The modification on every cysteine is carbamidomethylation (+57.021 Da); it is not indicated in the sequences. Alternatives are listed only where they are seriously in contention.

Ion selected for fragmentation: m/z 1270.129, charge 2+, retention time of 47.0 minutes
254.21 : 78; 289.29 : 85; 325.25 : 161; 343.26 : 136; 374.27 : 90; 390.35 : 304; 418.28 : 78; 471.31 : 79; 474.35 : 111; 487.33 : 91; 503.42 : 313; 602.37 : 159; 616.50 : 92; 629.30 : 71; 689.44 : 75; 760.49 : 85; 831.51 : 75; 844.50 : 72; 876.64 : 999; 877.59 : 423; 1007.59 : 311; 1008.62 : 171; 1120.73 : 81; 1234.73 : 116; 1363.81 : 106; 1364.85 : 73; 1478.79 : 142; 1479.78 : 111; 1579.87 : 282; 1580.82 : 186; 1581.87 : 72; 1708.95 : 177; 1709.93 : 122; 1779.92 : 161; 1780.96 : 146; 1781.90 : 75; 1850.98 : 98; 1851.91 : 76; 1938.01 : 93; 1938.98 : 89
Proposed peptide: ALSAMQSAAETDENLMPYIITAAK
Match confidence: very high, 99%
Mods: none
Source protein: Methylmalonyl-CoA mutase, large subunit (Nmar_0954, A9A2D9)
Location: 484-507
Measured neutral mass: 2538.243 Da
Residues the ladder does not order: A1-A4, P17-Y18, A22-K24
Identified fragments:
289.29  y3
390.35  y4
503.42  y5
616.50  y6
876.64  y8
1007.59  y9
1120.73  y10
1234.73  y11
1363.81  y12
1478.79  y13
1579.87  y14
1708.95  y15
1779.92  y16
1850.98  y17
1938.01  y18
343.26  b4
474.35  b5
602.37  b6
689.44  b7
760.49  b8
831.51  b9
254.21  b3-H2O
325.25  b4-H2O
877.59  y8 isotope
1008.62  y9 isotope
1364.85  y12 isotope
1479.78  y13 isotope
1580.82  y14 isotope
1709.93  y15 isotope
1780.96  y16 isotope
1851.91  y17 isotope
1938.98  y18 isotope

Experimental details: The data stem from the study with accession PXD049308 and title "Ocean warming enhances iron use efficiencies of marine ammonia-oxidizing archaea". The sample comes from Nitrosopumilus maritimus SCM1. Recorded for this sample: strain: SCM1; material: whole cells; medium: trace metal clean medium with 1 mM ammonia. Proteolysis was carried out with trypsin. Data were collected on Orbitrap Fusion. Fragment tolerance: 0.5 m/z.